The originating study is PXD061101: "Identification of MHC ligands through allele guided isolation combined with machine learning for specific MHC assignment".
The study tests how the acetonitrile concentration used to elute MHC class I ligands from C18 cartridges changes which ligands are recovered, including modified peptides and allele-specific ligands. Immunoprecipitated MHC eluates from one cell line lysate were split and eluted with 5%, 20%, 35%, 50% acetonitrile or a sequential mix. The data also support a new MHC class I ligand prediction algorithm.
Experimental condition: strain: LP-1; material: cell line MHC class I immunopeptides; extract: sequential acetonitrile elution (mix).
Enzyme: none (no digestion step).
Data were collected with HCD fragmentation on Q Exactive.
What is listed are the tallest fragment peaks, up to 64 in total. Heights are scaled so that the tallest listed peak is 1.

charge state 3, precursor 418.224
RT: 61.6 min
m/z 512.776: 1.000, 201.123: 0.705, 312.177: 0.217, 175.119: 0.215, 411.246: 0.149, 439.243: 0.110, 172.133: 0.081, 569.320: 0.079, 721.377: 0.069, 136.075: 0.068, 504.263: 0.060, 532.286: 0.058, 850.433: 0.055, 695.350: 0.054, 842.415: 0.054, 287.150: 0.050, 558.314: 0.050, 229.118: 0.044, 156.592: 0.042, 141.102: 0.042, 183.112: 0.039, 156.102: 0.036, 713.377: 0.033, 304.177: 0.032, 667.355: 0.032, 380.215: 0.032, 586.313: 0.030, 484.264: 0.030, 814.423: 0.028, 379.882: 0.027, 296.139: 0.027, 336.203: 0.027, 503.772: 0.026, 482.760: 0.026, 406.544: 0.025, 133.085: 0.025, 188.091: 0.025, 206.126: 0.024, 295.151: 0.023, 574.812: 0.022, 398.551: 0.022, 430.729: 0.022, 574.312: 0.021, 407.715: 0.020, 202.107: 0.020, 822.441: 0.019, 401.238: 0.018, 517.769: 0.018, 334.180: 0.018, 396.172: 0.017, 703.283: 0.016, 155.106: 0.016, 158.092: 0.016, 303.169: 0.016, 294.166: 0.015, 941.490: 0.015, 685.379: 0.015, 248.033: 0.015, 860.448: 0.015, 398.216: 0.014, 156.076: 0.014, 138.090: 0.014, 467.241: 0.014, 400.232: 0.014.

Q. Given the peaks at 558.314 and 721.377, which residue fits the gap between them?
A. The separation is 163.063, consistent with tyrosine (Y) at residue mass 163.063.

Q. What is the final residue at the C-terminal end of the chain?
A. Arginine (R).

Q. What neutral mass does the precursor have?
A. The m/z less the proton mass (1.00728), all multiplied by 3, is 1251.650 Da.

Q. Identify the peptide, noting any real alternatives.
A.
- DLFRYFVHR (0.99)

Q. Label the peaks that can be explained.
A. 175.12 y_1, 312.18 y_2, 156.59 y_2++, 411.25 y_3, 206.13 y_3++, 558.31 y_4, 721.38 y_5, 439.24 y_6++, 512.78 y_7++, 569.32 y_8++, 379.88 y_8+++, 229.12 b_2, 532.29 b_4, 695.35 b_5, 842.42 b_6, 941.49 b_7, 158.09 y_1-NH3, 294.17 y_2-H2O, 295.15 y_2-NH3, 860.45 y_6-NH3, 430.73 y_6-NH3++, 504.26 y_7-NH3++, 201.12 a_2, 667.36 a_5, 814.42 a_6, 304.18 internal FR, 467.24 internal FRY, 136.08 immonium Y, 380.22 y_8+++ 13C